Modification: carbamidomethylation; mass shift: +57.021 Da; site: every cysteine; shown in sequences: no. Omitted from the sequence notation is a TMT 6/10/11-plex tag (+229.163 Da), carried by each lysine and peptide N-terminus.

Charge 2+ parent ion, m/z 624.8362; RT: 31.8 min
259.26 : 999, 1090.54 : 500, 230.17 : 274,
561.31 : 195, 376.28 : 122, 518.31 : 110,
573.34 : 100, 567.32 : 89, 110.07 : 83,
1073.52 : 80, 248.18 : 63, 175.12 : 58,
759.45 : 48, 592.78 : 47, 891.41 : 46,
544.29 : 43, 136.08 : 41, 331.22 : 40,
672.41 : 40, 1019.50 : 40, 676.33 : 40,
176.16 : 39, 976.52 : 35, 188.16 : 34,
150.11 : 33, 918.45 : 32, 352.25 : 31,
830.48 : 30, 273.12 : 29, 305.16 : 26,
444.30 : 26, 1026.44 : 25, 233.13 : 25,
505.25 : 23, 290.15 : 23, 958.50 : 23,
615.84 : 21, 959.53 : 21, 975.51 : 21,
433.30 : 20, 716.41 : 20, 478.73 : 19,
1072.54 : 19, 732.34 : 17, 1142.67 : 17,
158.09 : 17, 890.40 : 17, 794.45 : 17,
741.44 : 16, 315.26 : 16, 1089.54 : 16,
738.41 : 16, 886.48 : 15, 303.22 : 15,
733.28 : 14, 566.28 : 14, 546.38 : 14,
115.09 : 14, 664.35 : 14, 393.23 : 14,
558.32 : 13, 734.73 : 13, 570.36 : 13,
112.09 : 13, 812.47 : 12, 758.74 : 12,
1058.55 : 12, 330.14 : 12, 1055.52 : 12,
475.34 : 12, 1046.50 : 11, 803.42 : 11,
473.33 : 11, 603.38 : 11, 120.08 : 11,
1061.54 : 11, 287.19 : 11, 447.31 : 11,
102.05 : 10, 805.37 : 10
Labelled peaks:
290.15,y2
676.33,y6
805.37,y7
918.45,y8
331.22,b1
444.30,b2
573.34,b3
672.41,b4
759.45,b5
830.48,b6
959.53,b7
558.32,b8++
273.12,y2-NH3
741.44,b5-H2O
812.47,b6-H2O
303.22,a1
615.84,precursor-H2O++
102.05,E immonium
112.09,R-NH3 immonium
230.17,tag ion
Plausible peptides:
#1 TIEVSAERD	fairly confident
Error: +1.4 ppm
Share of listed intensity explained: 20%
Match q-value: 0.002
Protein's organism: Bacillus subtilis
Observed mass: 1247.658 Da
Order not fixed by the main ion series: none

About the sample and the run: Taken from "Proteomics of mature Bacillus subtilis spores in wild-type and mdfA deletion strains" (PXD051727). The specimen is from Bacillus subtilis PY79. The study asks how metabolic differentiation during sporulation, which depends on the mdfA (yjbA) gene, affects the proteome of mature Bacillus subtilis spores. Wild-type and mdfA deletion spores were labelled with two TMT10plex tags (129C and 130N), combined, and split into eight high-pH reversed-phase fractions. Sample details: strain: PY79; material: mature spores; extract: high pH reversed-phase peptide fraction; fraction: 2. Proteolysis was carried out with trypsin. What were the spectra measured on? Orbitrap Fusion.